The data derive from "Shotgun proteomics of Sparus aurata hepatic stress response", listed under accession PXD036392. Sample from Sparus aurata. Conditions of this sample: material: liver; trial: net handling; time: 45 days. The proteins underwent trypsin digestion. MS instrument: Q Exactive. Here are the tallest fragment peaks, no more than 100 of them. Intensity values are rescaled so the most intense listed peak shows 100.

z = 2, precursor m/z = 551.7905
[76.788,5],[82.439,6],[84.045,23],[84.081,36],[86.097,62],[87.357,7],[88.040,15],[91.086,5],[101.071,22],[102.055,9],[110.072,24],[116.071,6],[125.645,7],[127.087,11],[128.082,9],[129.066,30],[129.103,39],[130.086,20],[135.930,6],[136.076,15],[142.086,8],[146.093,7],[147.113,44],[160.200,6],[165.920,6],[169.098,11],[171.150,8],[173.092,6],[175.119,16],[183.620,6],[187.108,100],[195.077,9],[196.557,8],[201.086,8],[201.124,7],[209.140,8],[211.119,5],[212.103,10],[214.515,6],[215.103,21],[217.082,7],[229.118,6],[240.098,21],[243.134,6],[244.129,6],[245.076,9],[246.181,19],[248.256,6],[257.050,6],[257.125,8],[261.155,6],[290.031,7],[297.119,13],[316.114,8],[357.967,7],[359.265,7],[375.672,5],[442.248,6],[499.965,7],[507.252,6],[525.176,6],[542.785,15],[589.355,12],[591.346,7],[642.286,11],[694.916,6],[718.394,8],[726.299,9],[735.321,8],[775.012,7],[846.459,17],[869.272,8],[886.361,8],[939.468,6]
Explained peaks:
84.045 → Imm-E-H2O
84.081 → Imm-K-NH3
86.097 → Imm-L/I
101.071 → a_1
102.055 → Imm-E
129.103 → y_1-H2O
130.086 → y_1-NH3
147.113 → y_1
240.098 → b_2-NH3
246.181 → y_2
257.125 → b_2
297.119 → b_3-NH3
359.265 → y_3
542.785 → prec-H2O++
589.355 → y_5
718.394 → y_6
726.299 → b_7-H2O
846.459 → y_8
Proposed peptide: QQGAETELVK [firm, 99%]
PTMs: none | Error: -0.1 ppm | Explained intensity: 40% | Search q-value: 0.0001 | Protein: NOP2 nucleolar protein homolog (yeast) (NOP2, A0A671WIP9) | Position in protein: 22-31 | Protein's organism: Sparus aurata | Residues the ladder does not order: G3-A4, T6-E7